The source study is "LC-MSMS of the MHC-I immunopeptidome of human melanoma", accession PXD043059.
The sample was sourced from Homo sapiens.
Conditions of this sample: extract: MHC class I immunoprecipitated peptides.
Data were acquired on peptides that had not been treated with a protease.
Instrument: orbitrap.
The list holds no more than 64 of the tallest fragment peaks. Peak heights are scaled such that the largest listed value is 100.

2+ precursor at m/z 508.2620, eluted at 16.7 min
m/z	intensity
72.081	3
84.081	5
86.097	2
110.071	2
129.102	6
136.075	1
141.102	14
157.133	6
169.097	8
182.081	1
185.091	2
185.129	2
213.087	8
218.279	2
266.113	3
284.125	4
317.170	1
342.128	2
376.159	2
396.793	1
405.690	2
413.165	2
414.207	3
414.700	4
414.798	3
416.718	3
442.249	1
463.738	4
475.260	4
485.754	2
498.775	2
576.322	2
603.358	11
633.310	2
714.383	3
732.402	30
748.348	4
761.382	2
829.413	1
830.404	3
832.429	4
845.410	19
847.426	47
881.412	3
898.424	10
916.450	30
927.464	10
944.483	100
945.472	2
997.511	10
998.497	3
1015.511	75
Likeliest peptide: APDEKRSNV - 0.99
Modified residues: none; Theoretical neutral mass: 1014.5094 Da; Intensity explained: 74%; Species: Homo sapiens; Neutral mass: 1014.509 Da; Residues the ladder does not order: R6-N8
Ions assigned:
y8	944.483
precursor	1015.511
y7	847.426
y6	732.402
a2	141.102
y5	603.358
b8	898.424
y8-NH3	927.464
b2	169.097
int. PD	213.087
immonium K-NH3	84.081
b3	284.125
y4	475.260
y8-H2O 2+	463.738
b8-NH3	881.412
y6-H2O	714.383
immonium V	72.081
b3-H2O	266.113
y7-NH3	830.404
int. PDE	342.128
int. PD-CO	185.091
b4	413.165
y7-H2O	829.413